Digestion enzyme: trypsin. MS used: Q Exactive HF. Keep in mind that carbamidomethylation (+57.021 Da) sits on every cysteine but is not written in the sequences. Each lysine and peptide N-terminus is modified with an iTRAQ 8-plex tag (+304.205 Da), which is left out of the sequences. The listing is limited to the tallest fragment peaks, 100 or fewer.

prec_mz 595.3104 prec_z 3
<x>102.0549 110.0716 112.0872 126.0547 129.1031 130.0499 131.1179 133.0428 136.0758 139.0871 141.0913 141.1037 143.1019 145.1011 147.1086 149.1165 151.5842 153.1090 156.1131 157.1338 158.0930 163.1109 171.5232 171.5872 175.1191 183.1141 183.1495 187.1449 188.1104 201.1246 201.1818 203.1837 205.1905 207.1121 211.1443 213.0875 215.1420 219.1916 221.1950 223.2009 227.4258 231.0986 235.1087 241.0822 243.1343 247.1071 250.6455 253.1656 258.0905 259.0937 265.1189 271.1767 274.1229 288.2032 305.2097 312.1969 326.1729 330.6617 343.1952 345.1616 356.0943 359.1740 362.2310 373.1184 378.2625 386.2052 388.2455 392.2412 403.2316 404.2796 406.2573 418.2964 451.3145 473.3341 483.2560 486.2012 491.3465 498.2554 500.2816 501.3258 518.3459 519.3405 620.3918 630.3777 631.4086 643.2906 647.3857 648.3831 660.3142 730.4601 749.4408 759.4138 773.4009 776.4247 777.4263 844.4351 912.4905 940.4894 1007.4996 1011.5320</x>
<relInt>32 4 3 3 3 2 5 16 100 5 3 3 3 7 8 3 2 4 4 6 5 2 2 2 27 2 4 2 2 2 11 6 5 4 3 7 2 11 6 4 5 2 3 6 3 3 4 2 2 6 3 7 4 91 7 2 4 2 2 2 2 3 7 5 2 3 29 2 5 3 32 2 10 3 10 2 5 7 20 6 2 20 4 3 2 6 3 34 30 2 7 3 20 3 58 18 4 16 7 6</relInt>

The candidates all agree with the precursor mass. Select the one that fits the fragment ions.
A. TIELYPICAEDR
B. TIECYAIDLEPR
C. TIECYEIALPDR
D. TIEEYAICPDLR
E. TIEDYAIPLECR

TIEEYAICPDLR, option D.

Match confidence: almost certain
Interpreted peaks:
102.0549  E immonium
112.0872  R-NH3 immonium
133.0428  C(cam) immonium
136.0758  Y immonium
158.0930  y1-NH3
175.1191  y1
207.1121  internal-YA-CO
213.0875  internal-PD
231.0986  internal-EE-CO
235.1087  internal-YA
241.0822  internal-EE-H2O
243.1343  internal-IE
250.6455  y4++
258.0905  internal-CP
259.0937  internal-EE
271.1767  y2-NH3
274.1229  internal-IC
288.2032  y2
326.1729  internal-PDL
330.6617  y5++
345.1616  internal-AIC
373.1184  internal-CPD
378.2625  a1
386.2052  y3-NH3
403.2316  y3
406.2573  b1
483.2560  y4-NH3
486.2012  internal-ICPD
491.3465  a2
500.2816  y4
501.3258  b2-H2O
519.3405  b2
620.3918  a3
630.3777  b3-H2O
643.2906  y5-NH3
648.3831  b3
660.3142  y5
759.4138  b4-H2O
773.4009  y6
777.4263  b4
844.4351  y7
940.4894  b5
1007.4996  y8
1011.5320  b6